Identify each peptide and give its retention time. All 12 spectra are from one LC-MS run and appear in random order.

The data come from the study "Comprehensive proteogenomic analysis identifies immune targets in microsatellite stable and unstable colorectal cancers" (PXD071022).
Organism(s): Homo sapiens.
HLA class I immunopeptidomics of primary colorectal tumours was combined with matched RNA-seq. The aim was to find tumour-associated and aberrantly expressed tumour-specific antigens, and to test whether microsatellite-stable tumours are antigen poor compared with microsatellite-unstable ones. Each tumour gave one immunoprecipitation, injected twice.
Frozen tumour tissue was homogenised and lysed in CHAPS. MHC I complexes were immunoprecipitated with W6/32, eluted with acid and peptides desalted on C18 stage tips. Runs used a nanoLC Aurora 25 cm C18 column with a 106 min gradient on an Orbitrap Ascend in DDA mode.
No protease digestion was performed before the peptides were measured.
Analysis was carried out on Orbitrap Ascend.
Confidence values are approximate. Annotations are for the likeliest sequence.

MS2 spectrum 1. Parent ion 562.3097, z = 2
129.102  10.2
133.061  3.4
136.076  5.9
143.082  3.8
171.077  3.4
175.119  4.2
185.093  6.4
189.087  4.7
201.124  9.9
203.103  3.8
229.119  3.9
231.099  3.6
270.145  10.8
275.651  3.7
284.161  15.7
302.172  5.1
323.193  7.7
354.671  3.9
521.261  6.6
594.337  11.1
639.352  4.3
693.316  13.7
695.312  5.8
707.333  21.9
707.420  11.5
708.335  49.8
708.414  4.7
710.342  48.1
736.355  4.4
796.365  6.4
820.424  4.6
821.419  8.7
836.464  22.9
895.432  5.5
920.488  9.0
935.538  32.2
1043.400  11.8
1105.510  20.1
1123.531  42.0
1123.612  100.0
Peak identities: y4 (594.337) | y5 (707.420) | y6 (836.464) | y7 (935.538) | b2 (189.087) | y1-H2O (129.102) | b2-H2O (171.077) | b3-H2O (270.145) | parent (1123.612) | Y immonium (136.076)
Match: STVEIYRQK
P(correct): 0.99
Eluted at 30.3 min

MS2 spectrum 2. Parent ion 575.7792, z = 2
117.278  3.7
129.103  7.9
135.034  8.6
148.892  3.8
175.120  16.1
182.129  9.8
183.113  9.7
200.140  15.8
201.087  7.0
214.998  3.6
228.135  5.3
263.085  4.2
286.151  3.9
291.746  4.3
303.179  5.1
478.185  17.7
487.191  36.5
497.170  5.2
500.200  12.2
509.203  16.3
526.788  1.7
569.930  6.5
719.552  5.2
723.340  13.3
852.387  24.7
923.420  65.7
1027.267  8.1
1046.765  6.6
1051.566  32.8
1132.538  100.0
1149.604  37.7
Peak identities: y1 (175.120) | y2 (303.179) | y5 (723.340) | y6 (852.387) | y7 (923.420) | b2 (228.135) | y2-NH3 (286.151) | a2 (200.140)
Match: QVAEEQYQR
P(correct): 0.99
Eluted at 22.2 min

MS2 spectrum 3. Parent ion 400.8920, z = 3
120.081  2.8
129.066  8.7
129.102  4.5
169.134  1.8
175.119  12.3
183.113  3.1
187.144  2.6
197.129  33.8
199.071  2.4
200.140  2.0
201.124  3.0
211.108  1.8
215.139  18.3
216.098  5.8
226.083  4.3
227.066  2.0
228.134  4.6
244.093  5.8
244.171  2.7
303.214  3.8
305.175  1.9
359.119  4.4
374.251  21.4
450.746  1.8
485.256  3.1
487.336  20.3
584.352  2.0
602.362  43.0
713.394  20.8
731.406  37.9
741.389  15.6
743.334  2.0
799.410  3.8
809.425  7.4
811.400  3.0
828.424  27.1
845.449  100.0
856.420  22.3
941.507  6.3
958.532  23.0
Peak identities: y1 (175.119) | y2 (303.214) | y3 (374.251) | y4 (487.336) | y4++ (244.171) | y5 (602.362) | y6 (731.406) | y7 (845.449) | y8 (958.532) | y5-H2O (584.352) | y6-H2O (713.394) | y7-NH3 (828.424) | y8-NH3 (941.507) | a2 (215.139) | int AK (200.140) | int NE-CO (216.098) | int NE-H2O (226.083) | int IN (228.134) | int NE (244.093) | int NED (359.119)
Match: EIINEDIAKR
P(correct): 0.99
Eluted at 44.2 min

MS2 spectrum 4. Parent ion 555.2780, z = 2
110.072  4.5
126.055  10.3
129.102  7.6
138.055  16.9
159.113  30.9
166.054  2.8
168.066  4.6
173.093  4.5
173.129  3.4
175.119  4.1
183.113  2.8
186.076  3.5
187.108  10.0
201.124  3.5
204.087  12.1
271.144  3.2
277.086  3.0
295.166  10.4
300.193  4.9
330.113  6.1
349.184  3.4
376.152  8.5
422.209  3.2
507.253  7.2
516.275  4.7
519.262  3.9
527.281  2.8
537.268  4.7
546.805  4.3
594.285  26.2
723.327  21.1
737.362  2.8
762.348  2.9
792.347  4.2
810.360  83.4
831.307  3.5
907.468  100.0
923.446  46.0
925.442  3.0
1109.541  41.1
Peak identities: y1 (175.119) | y3 (349.184) | y5 (507.253) | y6 (594.285) | y7 (723.327) | y8 (810.360) | y9 (923.446) | b2 (187.108) | b3 (300.193) | y8-H2O (792.347) | a2 (159.113) | parent (1109.541) | int IS-CO (173.129) | int IS-H2O (183.113) | int IS (201.124)
Match: SVISESSASSR
P(correct): 0.99
Eluted at 26.6 min

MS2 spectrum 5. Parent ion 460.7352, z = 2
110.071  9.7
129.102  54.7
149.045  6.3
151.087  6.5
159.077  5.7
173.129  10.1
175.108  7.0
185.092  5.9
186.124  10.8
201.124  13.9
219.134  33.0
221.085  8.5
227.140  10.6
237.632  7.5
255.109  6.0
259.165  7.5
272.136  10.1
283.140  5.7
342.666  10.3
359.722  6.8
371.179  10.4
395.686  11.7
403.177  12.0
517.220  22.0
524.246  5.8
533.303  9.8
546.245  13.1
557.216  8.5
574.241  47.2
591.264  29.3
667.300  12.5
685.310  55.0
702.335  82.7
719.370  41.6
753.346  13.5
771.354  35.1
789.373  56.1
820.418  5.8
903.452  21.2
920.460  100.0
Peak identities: y2 (219.134) | b2 (272.136) | b3 (403.177) | b4 (517.220) | b5 (574.241) | b6 (702.335) | b7 (789.373) | y2-H2O (201.124) | b2-NH3 (255.109) | b5-NH3 (557.216) | b6-NH3 (685.310) | b6-H2O++ (342.666) | b7-H2O (771.354) | a5 (546.245) | parent (920.460) | int GK (186.124)
Match: RDMNGKSL
P(correct): 0.99
Eluted at 17.9 min

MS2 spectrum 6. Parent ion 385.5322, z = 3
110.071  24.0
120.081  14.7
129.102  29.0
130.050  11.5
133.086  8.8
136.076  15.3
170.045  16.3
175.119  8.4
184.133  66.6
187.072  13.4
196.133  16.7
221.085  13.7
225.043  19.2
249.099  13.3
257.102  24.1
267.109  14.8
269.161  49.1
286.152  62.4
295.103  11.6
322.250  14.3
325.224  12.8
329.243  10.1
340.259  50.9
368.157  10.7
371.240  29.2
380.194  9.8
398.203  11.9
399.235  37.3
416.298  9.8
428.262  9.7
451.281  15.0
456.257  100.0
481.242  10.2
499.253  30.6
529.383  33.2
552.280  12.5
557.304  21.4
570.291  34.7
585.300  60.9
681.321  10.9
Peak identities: y2 (269.161) | y3 (398.203) | y4 (499.253) | y5 (570.291) | b2 (286.152) | b3 (399.235) | b4 (456.257) | b5 (585.300) | y3-H2O (380.194) | y4-H2O (481.242) | y5-H2O (552.280) | y6-H2O (681.321) | a3 (371.240) | a4 (428.262) | a5 (557.304) | int GE (187.072) | int EH-H2O (249.099) | int EH (267.109) | int TEH (368.157) | H immonium (110.071)
Match: REIGEATEHL
P(correct): 0.99
Eluted at 38.8 min

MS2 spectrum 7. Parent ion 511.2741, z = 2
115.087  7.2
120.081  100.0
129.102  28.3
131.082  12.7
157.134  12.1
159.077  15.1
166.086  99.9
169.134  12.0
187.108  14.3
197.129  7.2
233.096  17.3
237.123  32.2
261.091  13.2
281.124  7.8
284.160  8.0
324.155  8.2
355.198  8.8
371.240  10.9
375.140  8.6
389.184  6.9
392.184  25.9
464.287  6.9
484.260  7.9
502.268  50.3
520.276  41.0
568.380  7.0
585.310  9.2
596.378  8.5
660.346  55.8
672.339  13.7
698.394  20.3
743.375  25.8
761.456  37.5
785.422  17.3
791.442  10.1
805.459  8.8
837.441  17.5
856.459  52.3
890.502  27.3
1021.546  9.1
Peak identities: y1 (166.086) | y2 (237.123) | y3 (324.155) | y5 (520.276) | y7 (761.456) | y8 (890.502) | b2 (261.091) | b3 (389.184) | b4 (502.268) | b6 (698.394) | b7 (785.422) | b8 (856.459) | b4-H2O (484.260) | a2 (233.096) | parent (1021.546) | int SA-CO (131.082) | int SA (159.077) | int PV-CO (169.134) | int VS (187.108) | int PV (197.129) | int PVS (284.160) | int PVSA (355.198) | F immonium (120.081)
Match: MEKIPVSAF
P(correct): 0.99
Eluted at 77.5 min

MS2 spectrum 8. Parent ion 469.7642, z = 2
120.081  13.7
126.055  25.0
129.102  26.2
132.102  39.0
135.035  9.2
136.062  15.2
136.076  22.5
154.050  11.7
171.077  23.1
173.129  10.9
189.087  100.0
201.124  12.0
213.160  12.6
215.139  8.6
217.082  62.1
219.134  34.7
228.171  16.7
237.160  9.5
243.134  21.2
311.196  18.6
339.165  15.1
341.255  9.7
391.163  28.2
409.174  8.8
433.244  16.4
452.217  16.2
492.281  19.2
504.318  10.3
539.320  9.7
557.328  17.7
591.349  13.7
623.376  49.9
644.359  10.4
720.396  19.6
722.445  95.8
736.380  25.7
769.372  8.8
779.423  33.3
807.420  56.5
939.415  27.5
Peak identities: y1 (132.102) | y2 (219.134) | y5 (623.376) | y6 (722.445) | b2 (217.082) | b5 (557.328) | b6 (720.396) | b7 (807.420) | y2-H2O (201.124) | b5-H2O (539.320) | a2 (189.087) | int VK (228.171) | int VKI (341.255) | int KIYS (492.281) | int VKIY (504.318) | Y immonium (136.076)
Match: SEVKIYSL
P(correct): 0.99
Eluted at 69.9 min

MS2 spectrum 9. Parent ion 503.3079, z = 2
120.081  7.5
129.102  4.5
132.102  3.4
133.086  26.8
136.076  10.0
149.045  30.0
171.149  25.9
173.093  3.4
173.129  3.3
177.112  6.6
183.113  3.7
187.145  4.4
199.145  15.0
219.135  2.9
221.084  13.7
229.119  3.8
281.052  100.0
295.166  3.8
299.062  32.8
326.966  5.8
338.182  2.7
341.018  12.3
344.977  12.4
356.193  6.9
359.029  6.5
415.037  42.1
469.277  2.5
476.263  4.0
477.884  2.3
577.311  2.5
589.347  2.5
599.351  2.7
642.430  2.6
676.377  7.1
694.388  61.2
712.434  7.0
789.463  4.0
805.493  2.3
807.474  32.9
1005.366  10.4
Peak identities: y2 (219.135) | y3 (356.193) | y4 (469.277) | y6 (694.388) | y7 (807.474) | b2 (199.145) | y3-H2O (338.182) | y6-H2O (676.377) | y7-H2O (789.463) | a2 (171.149) | int PQIH (476.263) | int PQIHT (577.311)
Match: VVLPQIHTV
P(correct): 0.99
Eluted at 76.4 min

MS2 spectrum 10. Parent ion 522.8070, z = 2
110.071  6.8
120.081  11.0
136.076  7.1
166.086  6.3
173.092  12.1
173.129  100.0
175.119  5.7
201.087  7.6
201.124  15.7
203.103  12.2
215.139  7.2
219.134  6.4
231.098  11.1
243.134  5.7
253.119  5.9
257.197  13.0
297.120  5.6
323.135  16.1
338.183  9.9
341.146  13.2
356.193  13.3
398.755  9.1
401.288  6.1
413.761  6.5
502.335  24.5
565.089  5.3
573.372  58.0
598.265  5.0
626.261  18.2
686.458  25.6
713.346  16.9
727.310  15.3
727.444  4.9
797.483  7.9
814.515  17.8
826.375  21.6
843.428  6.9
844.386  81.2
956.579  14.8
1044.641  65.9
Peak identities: y1 (175.119) | y3 (401.288) | y4 (502.335) | y5 (573.372) | y6 (686.458) | y7 (814.515) | b2 (231.098) | y7-NH3 (797.483) | y7-H2O++ (398.755) | b3-H2O (341.146) | a2 (203.103)
Match: ETQIATILR
P(correct): 0.99
Eluted at 67.9 min

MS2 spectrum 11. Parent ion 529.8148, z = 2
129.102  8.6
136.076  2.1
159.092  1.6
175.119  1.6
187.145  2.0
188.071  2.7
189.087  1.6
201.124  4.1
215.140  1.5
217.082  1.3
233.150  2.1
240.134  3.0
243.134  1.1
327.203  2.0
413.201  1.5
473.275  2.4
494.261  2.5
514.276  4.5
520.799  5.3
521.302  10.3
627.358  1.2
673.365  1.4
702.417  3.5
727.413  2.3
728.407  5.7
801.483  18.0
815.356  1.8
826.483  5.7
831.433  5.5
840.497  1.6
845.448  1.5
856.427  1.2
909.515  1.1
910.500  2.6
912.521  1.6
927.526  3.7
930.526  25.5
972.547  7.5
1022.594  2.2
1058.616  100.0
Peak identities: y2 (233.150) | y6 (702.417) | y7 (801.483) | y8 (930.526) | b7 (826.483) | b8 (927.526) | y2-H2O (215.140) | y8-H2O (912.521) | b2-H2O (240.134) | b8-H2O (909.515) | b8-NH3 (910.500) | parent-NH3++ (521.302) | parent (1058.616)
Match: KEVARLETL
P(correct): 0.99
Eluted at 46.6 min

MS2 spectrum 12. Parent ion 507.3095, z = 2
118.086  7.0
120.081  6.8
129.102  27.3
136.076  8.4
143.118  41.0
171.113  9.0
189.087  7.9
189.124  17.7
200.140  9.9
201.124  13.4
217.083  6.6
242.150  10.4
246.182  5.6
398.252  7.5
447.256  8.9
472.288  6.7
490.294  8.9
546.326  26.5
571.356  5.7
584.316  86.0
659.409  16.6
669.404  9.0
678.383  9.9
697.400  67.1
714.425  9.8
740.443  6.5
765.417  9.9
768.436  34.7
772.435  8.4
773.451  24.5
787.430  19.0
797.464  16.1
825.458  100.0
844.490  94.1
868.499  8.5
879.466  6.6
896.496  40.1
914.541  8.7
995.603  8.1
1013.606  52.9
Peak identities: y1 (118.086) | y2 (246.182) | b3 (398.252) | b5 (584.316) | b6 (697.400) | b7 (768.436) | a6 (669.404) | a7 (740.443) | parent (1013.606)
Match: RLQDAIAKV
P(correct): 0.99
Probably mixed in: AVANIVNSVK/2 at m/z 507.80, with b2 (171.113) | b3 (242.150) | y4 (447.256) | y5 (546.326) | y6 (659.409) | y7 (773.451) | y8 (844.490)
Eluted at 52.1 min